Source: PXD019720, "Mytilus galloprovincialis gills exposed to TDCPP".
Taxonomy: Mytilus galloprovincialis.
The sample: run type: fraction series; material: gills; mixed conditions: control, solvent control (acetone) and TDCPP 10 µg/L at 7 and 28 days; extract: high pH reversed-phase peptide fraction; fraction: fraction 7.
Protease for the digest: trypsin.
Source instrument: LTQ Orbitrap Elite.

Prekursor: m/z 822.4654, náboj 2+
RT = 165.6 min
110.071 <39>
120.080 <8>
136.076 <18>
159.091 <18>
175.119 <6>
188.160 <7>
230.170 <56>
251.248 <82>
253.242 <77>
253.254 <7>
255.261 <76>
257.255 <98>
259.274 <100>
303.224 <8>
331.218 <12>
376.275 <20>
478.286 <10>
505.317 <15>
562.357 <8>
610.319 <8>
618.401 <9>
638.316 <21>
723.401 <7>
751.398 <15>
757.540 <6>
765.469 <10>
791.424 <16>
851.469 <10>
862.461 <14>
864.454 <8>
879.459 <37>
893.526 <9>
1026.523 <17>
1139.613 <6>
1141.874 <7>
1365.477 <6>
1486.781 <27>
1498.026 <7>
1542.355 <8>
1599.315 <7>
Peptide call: [TMT6plex]-TFC[Carbamidomethyl]LQFIEK[TMT6plex] 99%
Modifications: a TMT 6/10/11-plex tag on the N-terminus, carbamidomethylation on C3 and a TMT 6/10/11-plex tag on K9; Monoisotopic mass: 1642.9158 Da; Cleavages seen: 8 of 8; Source protein: Phosphomannomutase (MGAL_10B014054, A0A8B6DHY4); Position in protein: 197-205; Taxon: Mytilus galloprovincialis; Measured neutral mass: 1642.916 Da
Matched peaks: tag ion = 230.17; b5 = 879.46; b3 = 638.32; y1 = 376.28; b6 = 1026.52; y2 = 505.32; b4 = 751.40; b1 = 331.22; b2 = 478.29; y4 = 765.47; y3 = 618.40; y5 = 893.53; a3 = 610.32; a1 = 303.22; F immonium = 120.08; a4 = 723.40; b7 = 1139.61